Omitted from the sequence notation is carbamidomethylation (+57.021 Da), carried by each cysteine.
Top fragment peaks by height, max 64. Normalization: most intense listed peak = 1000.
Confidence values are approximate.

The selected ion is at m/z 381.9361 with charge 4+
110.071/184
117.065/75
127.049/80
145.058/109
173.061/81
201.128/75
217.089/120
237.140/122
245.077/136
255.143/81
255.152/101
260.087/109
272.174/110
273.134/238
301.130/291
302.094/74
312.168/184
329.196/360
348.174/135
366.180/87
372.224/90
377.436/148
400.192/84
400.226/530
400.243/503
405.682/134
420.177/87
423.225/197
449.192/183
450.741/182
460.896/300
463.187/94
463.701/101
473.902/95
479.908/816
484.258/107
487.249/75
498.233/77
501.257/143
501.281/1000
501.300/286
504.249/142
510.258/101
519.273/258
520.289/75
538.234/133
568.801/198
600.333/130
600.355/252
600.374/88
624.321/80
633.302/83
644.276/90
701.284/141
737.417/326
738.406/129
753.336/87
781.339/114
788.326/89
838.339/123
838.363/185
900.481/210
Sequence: SGDEVHYHVTAGPR
Confidence: almost certain
Formula: C65H97N21O22
Matched intensity: 60%
From protein: Chondroitin sulfate proteoglycan 4 (CSPG4, Q6UVK1)
Measured neutral mass: 1523.715 Da
Residues the ladder does not order: P13-R14
Peaks accounted for: immonium H at 110.07, a2 at 117.07, b2-H2O at 127.05, internal DE at 245.08, y2-NH3 at 255.14, b3 at 260.09, y2 at 272.17, internal HY-CO at 273.13, internal HY at 301.13, y3-NH3 at 312.17, y3 at 329.20, internal EVH at 366.18, parent-H2O++++ at 377.44, y4 at 400.23, y8++ at 450.74, y12+++ at 460.90, b8++ at 463.19, y13+++ at 479.91, y5-NH3 at 484.26, y5 at 501.28, y9-H2O++ at 510.26, y9++ at 519.27, y10++ at 568.80, y6 at 600.36, y11-H2O++ at 624.32, y7 at 737.42, b7 at 788.33, y8 at 900.48

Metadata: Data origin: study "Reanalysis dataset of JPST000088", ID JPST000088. Sample origin: Homo sapiens. Proteolytic enzyme: trypsin. Measurements were performed with TripleTOF 5600 as the instrument.